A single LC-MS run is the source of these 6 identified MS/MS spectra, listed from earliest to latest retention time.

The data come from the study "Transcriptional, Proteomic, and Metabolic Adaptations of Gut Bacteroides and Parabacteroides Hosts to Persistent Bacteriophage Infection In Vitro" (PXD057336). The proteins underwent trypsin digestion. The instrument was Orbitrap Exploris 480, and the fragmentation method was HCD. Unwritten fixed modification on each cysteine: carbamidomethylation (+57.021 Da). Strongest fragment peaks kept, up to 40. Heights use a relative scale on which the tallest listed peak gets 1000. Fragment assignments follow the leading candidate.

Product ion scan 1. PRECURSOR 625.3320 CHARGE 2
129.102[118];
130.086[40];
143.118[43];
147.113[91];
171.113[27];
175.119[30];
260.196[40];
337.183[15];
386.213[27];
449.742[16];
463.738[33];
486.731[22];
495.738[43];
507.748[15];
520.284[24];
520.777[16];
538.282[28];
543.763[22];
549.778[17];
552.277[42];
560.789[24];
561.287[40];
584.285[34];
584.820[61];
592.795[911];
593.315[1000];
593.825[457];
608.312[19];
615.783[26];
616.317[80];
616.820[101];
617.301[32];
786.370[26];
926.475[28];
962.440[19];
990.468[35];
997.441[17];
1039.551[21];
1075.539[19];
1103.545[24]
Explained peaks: 147.113 [y1 +K] | 260.196 [y2 +L] | 608.312 [y5 +NSM(ox)] | 561.287 [y9²⁺] | 990.468 [b8] | 495.738 [b8²⁺] | 1103.545 [b9 +L] | 552.277 [b9²⁺] | 129.102 [y1-H2O] | 130.086 [y1-NH3] | 926.475 [b8-CH4SO] | 486.731 [b8-H2O²⁺] | 1039.551 [b9-CH4SO] | 543.763 [b9-NH3²⁺] | 616.317 [prec-H2O²⁺] | 616.820 [prec-NH3²⁺]
Candidates:
* KLRDENSM(ox)LK [90%]
Backbone bonds with an ion: 4 of 9; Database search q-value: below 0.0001

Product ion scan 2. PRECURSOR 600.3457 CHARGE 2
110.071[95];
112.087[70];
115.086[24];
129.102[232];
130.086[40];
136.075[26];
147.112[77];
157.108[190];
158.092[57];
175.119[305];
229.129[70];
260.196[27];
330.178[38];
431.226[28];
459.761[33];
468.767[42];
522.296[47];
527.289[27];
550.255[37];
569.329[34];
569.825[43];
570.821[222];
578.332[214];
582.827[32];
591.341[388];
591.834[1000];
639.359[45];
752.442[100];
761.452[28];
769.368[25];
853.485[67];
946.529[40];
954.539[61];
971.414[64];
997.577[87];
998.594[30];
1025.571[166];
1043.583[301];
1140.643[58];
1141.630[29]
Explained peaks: 175.119 [y1 +R] | 761.452 [y7] | 946.529 [y9 +GQ] | 1043.583 [y10 +P] | 522.296 [y10²⁺] | 639.359 [b6] | 752.442 [b7 +I] | 853.485 [b8 +T] | 954.539 [b9 +T] | 1025.571 [b10 +A] | 157.108 [y1-H2O] | 158.092 [y1-NH3] | 229.129 [y2-NH3] | 330.178 [y3-NH3] | 431.226 [y4-NH3] | 468.767 [b9-H2O²⁺] | 997.577 [a10] | 591.341 [prec-H2O²⁺] | 591.834 [prec-NH3²⁺] | 112.087 [Imm-R-NH3]
Candidates:
* RPGQSLITTAR [90%]
* RPGQSILTTAR [10%]
The I/L forms fit the peaks equally well.
Backbone bonds with an ion: 8 of 10; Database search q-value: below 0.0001

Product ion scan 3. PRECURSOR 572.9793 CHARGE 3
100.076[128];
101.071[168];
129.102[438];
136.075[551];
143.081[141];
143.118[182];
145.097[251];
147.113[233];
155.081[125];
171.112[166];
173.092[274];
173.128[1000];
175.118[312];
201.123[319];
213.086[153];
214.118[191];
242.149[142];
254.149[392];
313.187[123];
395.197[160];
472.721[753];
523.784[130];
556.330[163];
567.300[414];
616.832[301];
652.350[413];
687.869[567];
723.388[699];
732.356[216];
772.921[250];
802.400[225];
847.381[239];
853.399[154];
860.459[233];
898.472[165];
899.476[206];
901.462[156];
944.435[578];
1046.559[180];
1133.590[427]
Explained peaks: 175.118 [y1 +R] | 860.459 [y7] | 1046.559 [y9 +SV] | 523.784 [y9²⁺] | 1133.590 [y10 +S] | 567.300 [y10²⁺] | 616.832 [y11²⁺ +V] | 652.350 [y12²⁺ +A] | 687.869 [y13²⁺ +A] | 723.388 [y14²⁺ +A] | 772.921 [y15²⁺ +V] | 173.092 [b2 +AT] | 155.081 [b2-H2O] | 254.149 [b3-H2O] | 145.097 [a2] | 143.081 [int(AA)] | 143.118 [int(VA-CO)] | 171.112 [int(VA)] | 173.128 [int(TV-CO)] | 201.123 [int(TV)] | 214.118 [int(VN)] | 242.149 [int(VAA)] | 313.187 [int(VAAA)]
Candidates:
* ATVAAAVSSVNNKDLTR [99%]
Backbone bonds with an ion: 9 of 16; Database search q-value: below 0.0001

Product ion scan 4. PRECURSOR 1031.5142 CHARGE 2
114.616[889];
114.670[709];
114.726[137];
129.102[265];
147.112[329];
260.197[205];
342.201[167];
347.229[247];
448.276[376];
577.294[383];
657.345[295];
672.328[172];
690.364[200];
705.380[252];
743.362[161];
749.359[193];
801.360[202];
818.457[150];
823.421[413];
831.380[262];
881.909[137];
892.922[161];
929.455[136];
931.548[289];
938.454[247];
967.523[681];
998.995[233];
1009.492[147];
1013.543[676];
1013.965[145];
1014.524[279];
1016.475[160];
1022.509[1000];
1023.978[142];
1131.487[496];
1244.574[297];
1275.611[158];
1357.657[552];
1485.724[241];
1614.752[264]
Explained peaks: 147.112 [y1 +K] | 260.197 [y2 +L] | 347.229 [y3 +S] | 448.276 [y4 +T] | 705.380 [y6 +QE] | 818.457 [y7 +L] | 931.548 [y8 +L] | 823.421 [y14²⁺] | 831.380 [b7] | 1016.475 [b9 +AN] | 1131.487 [b10 +D] | 1244.574 [b11 +L] | 1357.657 [b12 +L] | 1485.724 [b13 +Q] | 743.362 [b13²⁺] | 1614.752 [b14 +E] | 129.102 [y1-H2O] | 892.922 [b16-H2O²⁺] | 1022.509 [prec-H2O²⁺] | 342.201 [int(DLL)]
Candidates:
* LTSDREEANDLLQETSLK [99%]
Backbone bonds with an ion: 11 of 17; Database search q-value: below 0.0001

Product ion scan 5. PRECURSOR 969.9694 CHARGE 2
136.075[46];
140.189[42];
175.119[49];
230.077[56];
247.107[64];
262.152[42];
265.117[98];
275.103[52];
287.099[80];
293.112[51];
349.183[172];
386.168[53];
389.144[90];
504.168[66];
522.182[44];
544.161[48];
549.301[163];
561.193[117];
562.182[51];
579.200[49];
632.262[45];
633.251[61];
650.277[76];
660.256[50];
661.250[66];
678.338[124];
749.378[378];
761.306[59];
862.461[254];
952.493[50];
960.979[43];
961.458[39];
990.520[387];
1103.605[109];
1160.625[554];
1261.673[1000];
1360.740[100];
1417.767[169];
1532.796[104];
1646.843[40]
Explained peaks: 175.119 [y1 +R] | 262.152 [y2 +S] | 349.183 [y3 +S] | 549.301 [y5 +SI] | 678.338 [y6 +E] | 749.378 [y7 +A] | 862.461 [y8 +I] | 990.520 [y9 +Q] | 1103.605 [y10 +L] | 1160.625 [y11 +G] | 1261.673 [y12 +T] | 1360.740 [y13 +V] | 1417.767 [y14 +G] | 1532.796 [y15 +D] | 1646.843 [y16 +N] | 293.112 [b2 +EY] | 522.182 [b4 +ND] | 579.200 [b5 +G] | 275.103 [b2-H2O] | 389.144 [b3-H2O] | 504.168 [b4-H2O] | 561.193 [b5-H2O] | 562.182 [b5-NH3] | 660.256 [b6-H2O] | 661.250 [b6-NH3] | 761.306 [b7-H2O] | 265.117 [a2] | 961.458 [prec-NH3²⁺] | 230.077 [int(ND)] | 287.099 [int(NDG)] | 386.168 [int(NDGV)] | 136.075 [Imm-Y]
Candidates:
* EYNDGVTGLQIAESISSR [99%]
Backbone bonds with an ion: 15 of 17; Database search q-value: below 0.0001

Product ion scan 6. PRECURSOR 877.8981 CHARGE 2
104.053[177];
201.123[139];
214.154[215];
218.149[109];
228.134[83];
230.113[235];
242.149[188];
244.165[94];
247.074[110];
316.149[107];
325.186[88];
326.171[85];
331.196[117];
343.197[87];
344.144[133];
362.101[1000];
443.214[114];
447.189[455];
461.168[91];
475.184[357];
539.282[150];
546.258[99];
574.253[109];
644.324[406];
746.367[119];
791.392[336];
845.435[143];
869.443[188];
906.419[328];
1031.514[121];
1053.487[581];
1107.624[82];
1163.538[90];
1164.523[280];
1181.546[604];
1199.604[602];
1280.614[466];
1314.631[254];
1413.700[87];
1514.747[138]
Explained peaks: 244.165 [y2 +PK] | 331.196 [y3 +S] | 644.324 [y6 +PTD] | 791.392 [y7 +F] | 906.419 [y8 +D] | 1053.487 [y9 +F] | 1181.546 [y10 +Q] | 1280.614 [y11 +V] | 247.074 [b2 +MD] | 362.101 [b3 +D] | 475.184 [b4 +I] | 574.253 [b5 +V] | 1163.538 [y10-H2O] | 1164.523 [y10-NH3] | 447.189 [a4] | 546.258 [a5] | 228.134 [int(VQ)] | 344.144 [int(DDI)] | 443.214 [int(DDIV)] | 104.053 [Imm-M]
Candidates:
* MDDIVQFDFPTDSPK [99%]
Backbone bonds with an ion: 10 of 14; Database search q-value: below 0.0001
Probable second peptide in the scan: QLTVDPAWVNLADDAK (2+), giving 218.149 [y2] | 242.149 [b2] | 343.197 [b3] | 746.367 [y7] | 845.435 [y8] | 1031.514 [y9] | 1199.604 [y11] | 1314.631 [y12] | 1413.700 [y13] | 1514.747 [y14]